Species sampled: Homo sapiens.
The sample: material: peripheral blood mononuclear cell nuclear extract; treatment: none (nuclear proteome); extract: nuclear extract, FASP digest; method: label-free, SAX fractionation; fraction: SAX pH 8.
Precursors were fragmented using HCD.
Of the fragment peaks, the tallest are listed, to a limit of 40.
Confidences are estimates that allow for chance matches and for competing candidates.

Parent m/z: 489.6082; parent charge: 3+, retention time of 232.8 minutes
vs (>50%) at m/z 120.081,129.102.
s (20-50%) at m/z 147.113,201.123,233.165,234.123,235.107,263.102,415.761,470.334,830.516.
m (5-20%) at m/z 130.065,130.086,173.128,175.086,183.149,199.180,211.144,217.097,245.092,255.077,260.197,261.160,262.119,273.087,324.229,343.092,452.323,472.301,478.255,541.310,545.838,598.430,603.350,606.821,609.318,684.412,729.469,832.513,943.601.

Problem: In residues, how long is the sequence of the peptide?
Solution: Peptide length = 12 residues.

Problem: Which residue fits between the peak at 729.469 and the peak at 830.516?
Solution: The gap equals 101.047 and corresponds to threonine (T), which has a residue mass of 101.048.

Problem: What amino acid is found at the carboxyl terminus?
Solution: Lysine, written K.

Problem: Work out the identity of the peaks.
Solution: {"147.11": "y1", "260.20": "y2", "470.33": "y4", "598.43": "y5", "729.47": "y6", "830.52": "y7", "415.76": "y7++", "943.60": "y8", "472.30": "y8++", "545.84": "y9++", "603.35": "y10++", "262.12": "b2", "129.10": "y1-H2O", "130.09": "y1-NH3", "452.32": "y4-H2O", "245.09": "b2-NH3", "234.12": "a2", "183.15": "internal PI-CO", "211.14": "internal PI", "233.17": "internal FI-CO", "235.11": "internal FD-CO", "261.16": "internal FI", "263.10": "internal FD", "324.23": "internal PIL", "120.08": "immonium F"}

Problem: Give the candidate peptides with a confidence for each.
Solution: NFDFITMKPILK (almost certain)

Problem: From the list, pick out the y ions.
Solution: y1, y2, y4, y5, y6, y7, y8, y9 and y10.